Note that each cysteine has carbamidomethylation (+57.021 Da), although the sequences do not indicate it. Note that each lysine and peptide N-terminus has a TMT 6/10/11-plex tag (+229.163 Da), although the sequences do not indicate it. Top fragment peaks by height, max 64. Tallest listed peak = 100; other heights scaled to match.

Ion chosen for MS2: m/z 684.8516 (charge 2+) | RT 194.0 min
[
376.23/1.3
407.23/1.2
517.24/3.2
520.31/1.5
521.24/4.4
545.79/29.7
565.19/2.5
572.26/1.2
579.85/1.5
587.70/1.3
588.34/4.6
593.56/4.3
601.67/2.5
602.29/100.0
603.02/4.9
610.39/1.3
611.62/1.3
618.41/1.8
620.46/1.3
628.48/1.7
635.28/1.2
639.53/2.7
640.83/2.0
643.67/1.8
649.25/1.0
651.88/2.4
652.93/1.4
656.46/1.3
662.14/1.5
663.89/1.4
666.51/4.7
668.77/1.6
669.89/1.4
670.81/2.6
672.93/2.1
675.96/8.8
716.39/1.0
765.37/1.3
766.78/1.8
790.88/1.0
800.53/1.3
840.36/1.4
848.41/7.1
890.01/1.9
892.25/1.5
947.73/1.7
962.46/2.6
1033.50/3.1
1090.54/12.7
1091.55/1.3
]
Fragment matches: 521.24: y5, 565.19: b3, 675.96: precursor-H2O(2+), 848.41: b6, 962.46: b7, 1033.50: b8, 1090.54: b9, 1091.55: b9+i
Candidate: GYDPSVNAGIF (prob. 99%)
Calculated monoisotopic mass: 1367.6924 Da
Bonds covered: 5 of 10
Protein: Peroxidasin (Pxdn, A0A0G2JWB6)
Location: 1049-1059
Protein's organism: Rattus norvegicus
Observed mass: 1367.689 Da
Stretches of unproven order: G1-D3, P4-V6, I10-F11

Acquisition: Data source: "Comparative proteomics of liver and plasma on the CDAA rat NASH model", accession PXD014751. Sampled organism(s): Rattus norvegicus. The sample: strain: Han Wistar (RjHan:WI); time: 12 weeks on diet; diet: CDAA and CSAA animals mixed in one TMT plex. The digest was prepared with trypsin. Measured on Orbitrap Fusion Lumos (CID). Expect fragment mass errors of up to 0.5 m/z.